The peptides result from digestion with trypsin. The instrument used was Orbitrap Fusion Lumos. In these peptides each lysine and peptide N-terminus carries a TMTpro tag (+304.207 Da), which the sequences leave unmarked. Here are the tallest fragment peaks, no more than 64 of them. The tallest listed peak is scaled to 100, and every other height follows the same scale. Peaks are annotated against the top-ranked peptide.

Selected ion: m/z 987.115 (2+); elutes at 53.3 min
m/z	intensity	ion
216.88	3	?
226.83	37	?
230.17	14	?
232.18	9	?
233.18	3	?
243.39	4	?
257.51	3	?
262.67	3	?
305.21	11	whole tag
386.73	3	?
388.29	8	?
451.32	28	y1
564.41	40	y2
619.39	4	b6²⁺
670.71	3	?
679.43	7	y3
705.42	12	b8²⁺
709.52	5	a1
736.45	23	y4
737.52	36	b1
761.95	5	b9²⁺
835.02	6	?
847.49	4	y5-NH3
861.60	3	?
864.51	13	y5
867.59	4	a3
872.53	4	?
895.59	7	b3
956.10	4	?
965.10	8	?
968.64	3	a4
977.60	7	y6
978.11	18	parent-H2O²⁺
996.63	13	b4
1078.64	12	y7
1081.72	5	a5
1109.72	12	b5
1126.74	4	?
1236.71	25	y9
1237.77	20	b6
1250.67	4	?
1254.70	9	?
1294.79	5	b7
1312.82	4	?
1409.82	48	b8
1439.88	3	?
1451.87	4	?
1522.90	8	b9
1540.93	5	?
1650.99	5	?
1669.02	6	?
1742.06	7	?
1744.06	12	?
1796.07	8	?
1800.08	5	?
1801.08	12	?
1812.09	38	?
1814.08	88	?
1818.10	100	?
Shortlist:
1) KGTTLQGDLK [0.99]
Modified residues: only the fixed ones
Formula: C69[13C]21H156N16[15N]6O25
Calculated monoisotopic mass: 1972.2139 Da
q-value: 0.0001